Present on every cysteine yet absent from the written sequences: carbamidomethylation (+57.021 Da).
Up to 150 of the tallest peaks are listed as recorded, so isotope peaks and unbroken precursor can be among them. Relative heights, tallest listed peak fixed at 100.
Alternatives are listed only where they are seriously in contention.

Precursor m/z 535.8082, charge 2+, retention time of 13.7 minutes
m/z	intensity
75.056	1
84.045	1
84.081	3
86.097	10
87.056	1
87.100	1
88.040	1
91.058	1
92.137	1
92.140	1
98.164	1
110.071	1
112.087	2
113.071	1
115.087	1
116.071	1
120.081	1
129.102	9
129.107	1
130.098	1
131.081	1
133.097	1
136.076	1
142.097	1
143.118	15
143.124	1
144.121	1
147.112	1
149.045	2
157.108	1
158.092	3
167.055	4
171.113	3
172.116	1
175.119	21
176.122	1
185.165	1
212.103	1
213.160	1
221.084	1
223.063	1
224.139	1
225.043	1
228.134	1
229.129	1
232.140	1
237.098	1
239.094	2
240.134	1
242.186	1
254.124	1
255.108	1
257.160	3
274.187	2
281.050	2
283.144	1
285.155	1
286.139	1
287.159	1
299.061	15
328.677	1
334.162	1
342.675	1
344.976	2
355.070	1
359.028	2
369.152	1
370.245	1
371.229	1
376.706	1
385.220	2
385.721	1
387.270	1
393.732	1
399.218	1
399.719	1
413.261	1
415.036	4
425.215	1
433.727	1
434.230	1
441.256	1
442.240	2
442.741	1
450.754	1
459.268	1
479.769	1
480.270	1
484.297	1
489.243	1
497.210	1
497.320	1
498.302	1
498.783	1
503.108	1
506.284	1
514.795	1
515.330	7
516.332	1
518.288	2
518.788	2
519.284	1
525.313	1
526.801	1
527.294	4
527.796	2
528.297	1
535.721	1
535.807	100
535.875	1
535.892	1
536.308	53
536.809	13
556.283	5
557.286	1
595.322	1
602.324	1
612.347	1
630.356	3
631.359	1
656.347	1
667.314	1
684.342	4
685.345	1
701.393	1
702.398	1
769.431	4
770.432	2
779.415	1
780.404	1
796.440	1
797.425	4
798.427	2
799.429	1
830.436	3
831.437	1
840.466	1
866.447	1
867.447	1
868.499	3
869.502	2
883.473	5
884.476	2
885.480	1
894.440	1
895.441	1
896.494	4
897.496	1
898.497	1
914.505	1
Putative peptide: GINRDQIVR
Match probability: 0.99
Not ruled out: none in contention
PTMs: none
Formula: C44H79N17O14
Mass error: +2.4 ppm
Explained intensity: 77%
Bond coverage: 7 of 8
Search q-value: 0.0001
From protein: Elongation factor Tu (tuf, C7GG86)
Residues: 282-290
Taxon: Roseburia intestinalis
Observed mass: 1069.602 Da
Order not fixed by the main ion series: G1-I2
Peak identities: [(175.12, "y1"), (274.19, "y2"), (387.27, "y3"), (515.33, "y4"), (630.36, "y5"), (393.73, "y6++"), (450.75, "y7++"), (171.11, "b2"), (285.16, "b3"), (441.26, "b4"), (556.28, "b5"), (684.34, "b6"), (342.68, "b6++"), (797.43, "b7"), (399.22, "b7++"), (896.49, "b8"), (157.11, "y1-H2O"), (158.09, "y1-NH3"), (370.25, "y3-NH3"), (497.32, "y4-H2O"), (498.30, "y4-NH3"), (612.35, "y5-H2O"), (769.43, "y6-NH3"), (385.22, "y6-NH3++"), (883.47, "y7-NH3"), (442.24, "y7-NH3++"), (498.78, "y8-NH3++"), (667.31, "b6-NH3"), (334.16, "b6-NH3++"), (779.42, "b7-H2O"), (780.40, "b7-NH3"), (143.12, "a2"), (257.16, "a3"), (413.26, "a4"), (656.35, "a6"), (868.50, "a8"), (526.80, "precursor-H2O++"), (527.29, "precursor-NH3++"), (535.81, "precursor++"), (185.17, "int(IV-CO)"), (213.16, "int(IV)"), (228.13, "int(IN)"), (84.05, "Q-NH3 immonium"), (86.10, "L/I immonium"), (87.06, "N immonium"), (88.04, "D immonium"), (112.09, "R-NH3 immonium"), (87.10, "L/I immonium isotope"), (144.12, "a2 isotope"), (172.12, "b2 isotope"), (176.12, "y1 isotope"), (385.72, "y6-NH3++ isotope"), (399.72, "b7++ isotope"), (442.74, "y7-NH3++ isotope"), (516.33, "y4 isotope"), (527.80, "precursor-NH3++ isotope"), (528.30, "precursor-NH3++ 2nd isotope"), (536.31, "precursor++ isotope"), (536.81, "precursor++ 2nd isotope"), (557.29, "b5 isotope"), (631.36, "y5 isotope"), (685.35, "b6 isotope"), (770.43, "y6-NH3 isotope"), (798.43, "b7 isotope"), (799.43, "b7 2nd isotope"), (869.50, "a8 isotope"), (884.48, "y7-NH3 isotope"), (885.48, "y7-NH3 2nd isotope"), (897.50, "b8 isotope"), (898.50, "b8 2nd isotope")]

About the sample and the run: Species sampled: Roseburia intestinalis L1-82. Experimental condition: strain: L1-82; genome: PRJNA30005; medium: YCFA with 0.5% glucose; time: mid-exponential phase. The peptides result from digestion with trypsin. Acquisition: HCD on Q Exactive.